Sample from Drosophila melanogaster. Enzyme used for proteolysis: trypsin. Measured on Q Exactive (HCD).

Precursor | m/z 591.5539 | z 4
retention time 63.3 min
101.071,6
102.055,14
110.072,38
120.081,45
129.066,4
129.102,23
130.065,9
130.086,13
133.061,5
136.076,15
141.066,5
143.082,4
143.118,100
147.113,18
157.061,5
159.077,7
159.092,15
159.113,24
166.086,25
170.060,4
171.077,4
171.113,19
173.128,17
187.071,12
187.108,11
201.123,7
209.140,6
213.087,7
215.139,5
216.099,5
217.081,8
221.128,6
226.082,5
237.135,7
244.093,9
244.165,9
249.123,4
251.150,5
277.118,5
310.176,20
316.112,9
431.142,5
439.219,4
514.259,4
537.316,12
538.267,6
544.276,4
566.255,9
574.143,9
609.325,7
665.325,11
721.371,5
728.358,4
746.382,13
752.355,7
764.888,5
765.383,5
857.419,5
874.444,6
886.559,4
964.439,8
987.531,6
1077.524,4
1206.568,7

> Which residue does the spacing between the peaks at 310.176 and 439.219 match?
They sit 129.043 apart, and that matches glutamate (E) (residue mass 129.043).

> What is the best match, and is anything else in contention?
GLGEEIHVSPDIEIQHAVEYK
Certainty: 99%

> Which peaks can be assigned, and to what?
Imm-Q	101.07
Imm-E	102.06
Imm-H	110.07
y(1)-H2O	129.10
y(1)-NH3	130.09
Imm-Y	136.08
a(2)	143.12
y(1)	147.11
b(2)	171.11
y(2)	310.18
int. GEE	316.11
y(3)	439.22
y(5)	609.33
y(12)(2+)	721.37
y(6)	746.38
y(13)(2+)	764.89
y(7)-NH3	857.42
y(7)	874.44
y(8)	987.53

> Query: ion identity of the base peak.
Ion a(2) is the peak at m/z 143.118: the first 2 residues (GL), charge 1+, minus CO.